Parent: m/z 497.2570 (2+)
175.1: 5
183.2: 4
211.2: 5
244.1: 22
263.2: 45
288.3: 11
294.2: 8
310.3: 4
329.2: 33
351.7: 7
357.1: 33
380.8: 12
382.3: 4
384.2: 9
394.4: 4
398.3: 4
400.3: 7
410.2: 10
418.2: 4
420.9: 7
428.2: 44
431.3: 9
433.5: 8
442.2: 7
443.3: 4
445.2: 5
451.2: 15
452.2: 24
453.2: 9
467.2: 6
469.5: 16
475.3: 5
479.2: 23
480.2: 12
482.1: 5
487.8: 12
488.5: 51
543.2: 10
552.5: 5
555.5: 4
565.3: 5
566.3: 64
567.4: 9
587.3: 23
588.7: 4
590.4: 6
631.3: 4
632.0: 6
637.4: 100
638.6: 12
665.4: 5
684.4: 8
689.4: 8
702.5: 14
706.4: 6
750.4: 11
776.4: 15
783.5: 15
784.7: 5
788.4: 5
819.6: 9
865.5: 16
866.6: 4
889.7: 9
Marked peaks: 175.1 (y_1); 244.1 (b_3); 288.3 (y_2); 357.1 (b_4); 400.3 (a_5); 410.2 (b_5-18); 428.2 (b_5); 451.2 (y_3); 488.5 (parent-18^2); 543.2 (b_6); 566.3 (y_4); 567.4 (y_4 13C); 637.4 (y_5); 638.6 (y_5 13C); 706.4 (b_7); 750.4 (y_6); 865.5 (y_7); 866.6 (y_7 13C)
Call: GADLADYLR 0.99
PTMs: none | Elemental formula: C43H68N12O15 | Precursor mass error: +6.8 ppm | Matched intensity: 49% | Bonds covered: 7 of 8 | Precursor neutral mass: 992.499 Da

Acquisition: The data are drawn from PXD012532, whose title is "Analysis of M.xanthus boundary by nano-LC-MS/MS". Sample: Myxococcus xanthus DK 1622. The sample: strain: DK1622; material: colony cells from interaction zone; medium: CTT agar (1.5%); pairing: wild type with wild type (non-boundary); genotype: wild type. Cleaved with trypsin. Setup: LTQ Orbitrap Velos, CID. MS2 resolution: low (0.5 m/z tolerance).